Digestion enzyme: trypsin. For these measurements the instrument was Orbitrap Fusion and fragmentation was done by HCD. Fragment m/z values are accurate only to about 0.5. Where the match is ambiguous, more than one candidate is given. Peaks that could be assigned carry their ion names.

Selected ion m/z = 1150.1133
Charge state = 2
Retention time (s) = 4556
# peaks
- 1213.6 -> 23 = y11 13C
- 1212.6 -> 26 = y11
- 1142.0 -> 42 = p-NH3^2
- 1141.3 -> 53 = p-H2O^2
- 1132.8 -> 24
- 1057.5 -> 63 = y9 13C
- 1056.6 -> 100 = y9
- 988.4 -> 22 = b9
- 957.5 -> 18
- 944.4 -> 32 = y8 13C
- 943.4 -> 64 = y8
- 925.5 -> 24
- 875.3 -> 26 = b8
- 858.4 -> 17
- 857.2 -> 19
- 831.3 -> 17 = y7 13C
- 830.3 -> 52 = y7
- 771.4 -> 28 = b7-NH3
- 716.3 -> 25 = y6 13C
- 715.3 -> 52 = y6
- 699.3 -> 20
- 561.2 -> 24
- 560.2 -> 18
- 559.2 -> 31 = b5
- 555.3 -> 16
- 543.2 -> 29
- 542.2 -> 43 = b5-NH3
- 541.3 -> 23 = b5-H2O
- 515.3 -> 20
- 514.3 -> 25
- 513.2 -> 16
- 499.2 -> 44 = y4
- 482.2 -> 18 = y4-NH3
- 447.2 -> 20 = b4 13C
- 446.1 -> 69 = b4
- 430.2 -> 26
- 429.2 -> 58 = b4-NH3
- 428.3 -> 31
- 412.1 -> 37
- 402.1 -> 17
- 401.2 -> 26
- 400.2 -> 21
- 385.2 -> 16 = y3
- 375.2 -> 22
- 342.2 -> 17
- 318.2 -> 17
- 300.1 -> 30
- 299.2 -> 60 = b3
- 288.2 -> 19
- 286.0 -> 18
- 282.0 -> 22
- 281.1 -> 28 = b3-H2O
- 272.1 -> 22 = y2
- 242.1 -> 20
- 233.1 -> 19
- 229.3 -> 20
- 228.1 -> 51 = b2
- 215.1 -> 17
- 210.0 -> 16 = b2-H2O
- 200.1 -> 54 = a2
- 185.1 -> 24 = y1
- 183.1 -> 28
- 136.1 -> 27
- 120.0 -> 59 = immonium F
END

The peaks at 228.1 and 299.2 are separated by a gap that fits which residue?
The gap comes to 71.1. The residue that fits is alanine (A), residue mass 71.0.

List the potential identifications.
QVAFINDSIVGVLLDTDNLSR(+10.01)
Match confidence: secure, 99%